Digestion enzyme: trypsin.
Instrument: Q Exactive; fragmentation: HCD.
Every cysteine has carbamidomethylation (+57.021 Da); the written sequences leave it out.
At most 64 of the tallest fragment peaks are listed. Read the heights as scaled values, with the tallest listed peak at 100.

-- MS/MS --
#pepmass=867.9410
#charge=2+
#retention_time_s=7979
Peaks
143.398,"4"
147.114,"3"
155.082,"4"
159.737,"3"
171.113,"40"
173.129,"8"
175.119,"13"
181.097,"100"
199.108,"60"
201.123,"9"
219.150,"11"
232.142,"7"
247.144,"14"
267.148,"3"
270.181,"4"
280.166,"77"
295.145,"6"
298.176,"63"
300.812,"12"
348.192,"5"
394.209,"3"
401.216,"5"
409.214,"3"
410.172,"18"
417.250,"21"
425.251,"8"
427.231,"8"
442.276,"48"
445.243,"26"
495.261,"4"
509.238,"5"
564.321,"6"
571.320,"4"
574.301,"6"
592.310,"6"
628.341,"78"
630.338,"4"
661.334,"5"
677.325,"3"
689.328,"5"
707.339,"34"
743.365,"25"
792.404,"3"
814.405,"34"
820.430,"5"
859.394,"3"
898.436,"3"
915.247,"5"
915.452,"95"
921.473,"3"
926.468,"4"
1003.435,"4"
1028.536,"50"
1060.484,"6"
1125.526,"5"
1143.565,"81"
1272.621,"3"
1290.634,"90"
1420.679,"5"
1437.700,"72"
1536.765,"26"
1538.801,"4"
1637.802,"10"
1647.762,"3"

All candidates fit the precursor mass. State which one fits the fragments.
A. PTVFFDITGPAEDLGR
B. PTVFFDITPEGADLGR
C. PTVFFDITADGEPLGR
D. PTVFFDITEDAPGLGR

Which one? C, PTVFFDITADGEPLGR.

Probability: 0.99
Ions assigned:
175.119  y1
232.142  y2
442.276  y4
571.320  y5
628.341  y6
743.365  y7
814.405  y8
915.452  y9
1028.536  y10
1143.565  y11
1290.634  y12
1437.700  y13
1536.765  y14
1637.802  y15
199.108  b2
298.176  b3
445.243  b4
592.310  b5
707.339  b6
820.430  b7
921.473  b8
425.251  y4-NH3
1272.621  y12-H2O
1420.679  y13-NH3
181.097  b2-H2O
280.166  b3-H2O
427.231  b4-H2O
574.301  b5-H2O
689.328  b6-H2O
171.113  a2
270.181  a3
417.250  a4
564.321  a5
173.129  int. TV-CO
201.123  int. TV
219.150  int. VF-CO
247.144  int. VF
267.148  int. FF-CO
295.145  int. FF
348.192  int. TVF
394.209  int. VFF
410.172  int. FFD
495.261  int. TVFF
509.238  int. VFFD